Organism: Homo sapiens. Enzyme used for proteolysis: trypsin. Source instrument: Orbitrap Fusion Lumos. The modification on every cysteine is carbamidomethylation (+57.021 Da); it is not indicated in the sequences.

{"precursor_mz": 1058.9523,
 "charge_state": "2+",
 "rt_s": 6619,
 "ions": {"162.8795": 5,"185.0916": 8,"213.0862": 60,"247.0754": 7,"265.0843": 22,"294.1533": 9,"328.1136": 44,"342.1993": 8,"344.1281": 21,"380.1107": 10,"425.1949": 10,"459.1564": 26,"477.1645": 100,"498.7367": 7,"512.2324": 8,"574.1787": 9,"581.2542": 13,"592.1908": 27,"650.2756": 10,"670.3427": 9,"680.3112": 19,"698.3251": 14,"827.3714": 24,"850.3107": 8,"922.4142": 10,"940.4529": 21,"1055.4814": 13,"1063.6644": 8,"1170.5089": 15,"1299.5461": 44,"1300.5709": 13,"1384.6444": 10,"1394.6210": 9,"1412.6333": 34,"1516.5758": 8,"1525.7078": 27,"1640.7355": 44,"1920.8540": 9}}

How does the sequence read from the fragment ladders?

Precursor m/z 1058.9523 at 2+ works out to 2115.890 Da neutral mass.

Reading the y ions from the C-terminus, with water plus a proton (19.018) as the start:
y2 265.0843: +246.0665 = tentatively D + M, order unknown
y3 380.1107: +115.0264 = D
y4 477.1645: +97.0538 = P
y5 592.1908: +115.0263 = D
From the last y ion to the whole peptide (MH+): 1524.71 = an open gap

Here is the b series, read from the N-terminus and starting from a proton (1.007):
b? 294.1533: +293.1460 = tentatively H + R, order unknown
b? 425.1949: +131.0416 = M
b? 512.2324: +87.0375 = S
b? 698.3251: +186.0927 = tentatively W, or S + V, order unknown
b? 827.3714: +129.0463 = E
b? 940.4529: +113.0815 = L/I
b? 1055.4814: +115.0285 = D
b? 1170.5089: +115.0275 = D
b? 1299.5461: +129.0372 = E
b? 1412.6333: +113.0872 = L/I
b? 1525.7078: +113.0745 = L/I
b? 1640.7355: +115.0277 = D

What the steps support is [293.1460 Da]MS[186.0927 Da]ELDDELLDPD[246.0665 Da]; they leave the rest open. Leu and Ile weigh the same, so both are written L.

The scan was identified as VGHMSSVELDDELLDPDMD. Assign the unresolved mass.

Gap 293.1460 -> VGH (293.149)
Gap 186.0927 -> SV (186.100)
Gap 246.0665 -> MD (246.067)
The peptide's calculated mass is 2115.898 Da.

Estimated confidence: firm
What each peak is: y4 = 477.1645; DP internal = 213.0862; DPD internal = 328.1136; b12 = 1299.5461; b15 = 1640.7355; b13 = 1412.6333; b14 = 1525.7078; y5 = 592.1908; y4-18 = 459.1564; b8 = 827.3714; y2 = 265.0843; b9 = 940.4529; PDM internal = 344.1281; b7-18 = 680.3112; b11 = 1170.5089; b7 = 698.3251; b6-18 = 581.2542; b10 = 1055.4814; b4 = 425.1949; a13 = 1384.6444; y3 = 380.1107; b12^2 = 650.2756; b13-18 = 1394.6210; y5-18 = 574.1787; b3 = 294.1533; VEL internal = 342.1993; b5 = 512.2324; DP-28 internal = 185.0916; y2-18 = 247.0754